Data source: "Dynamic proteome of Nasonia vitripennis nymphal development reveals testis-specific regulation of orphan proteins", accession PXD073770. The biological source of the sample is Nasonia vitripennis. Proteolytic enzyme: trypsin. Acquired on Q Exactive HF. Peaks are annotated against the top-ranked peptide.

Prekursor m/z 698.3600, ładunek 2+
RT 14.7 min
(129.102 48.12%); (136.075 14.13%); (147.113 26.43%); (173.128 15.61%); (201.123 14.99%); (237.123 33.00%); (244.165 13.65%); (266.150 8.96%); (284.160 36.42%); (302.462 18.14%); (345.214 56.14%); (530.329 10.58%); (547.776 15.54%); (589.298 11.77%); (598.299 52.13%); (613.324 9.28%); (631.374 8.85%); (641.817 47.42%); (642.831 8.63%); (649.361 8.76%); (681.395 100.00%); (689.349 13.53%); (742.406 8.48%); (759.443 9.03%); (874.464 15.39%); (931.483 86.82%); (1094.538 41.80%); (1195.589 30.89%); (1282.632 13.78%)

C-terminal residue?
Residue: lysine (K).

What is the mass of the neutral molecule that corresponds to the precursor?
Multiplying (m/z − 1.00728) by 2 gives a neutral mass of 1394.705 Da.

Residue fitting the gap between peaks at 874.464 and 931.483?
The gap comes to 57.019. The residue that fits is glycine (G), residue mass 57.021.

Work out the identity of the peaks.
y1 = 147.113, y3 = 345.214, y5 = 530.329, y6 = 631.374, y7 = 759.443, y8 = 874.464, y9 = 931.483, y10 = 1094.538, y10(2+) = 547.776, y11 = 1195.589, y11(2+) = 598.299, y12 = 1282.632, y12(2+) = 641.817, b2 = 201.123, y1-18 = 129.102, y7-17 = 742.406, y11-18(2+) = 589.298, b3-18 = 284.160, a2 = 173.128, p-18(2+) = 689.349, immonium Y = 136.075

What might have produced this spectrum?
{"ISTYGDQTGKPTK": "99%"}

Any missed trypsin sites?
It has none.

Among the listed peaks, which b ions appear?
b2.

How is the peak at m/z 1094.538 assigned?
The ion observed at m/z 1094.538 is y10. It represents the last 10 residues (YGDQTGKPTK), charge 1+.

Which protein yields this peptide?
Uncharacterized protein (A0A7M7QIN9), residues 641 to 653; the same sequence is also encoded elsewhere (other genes: 2).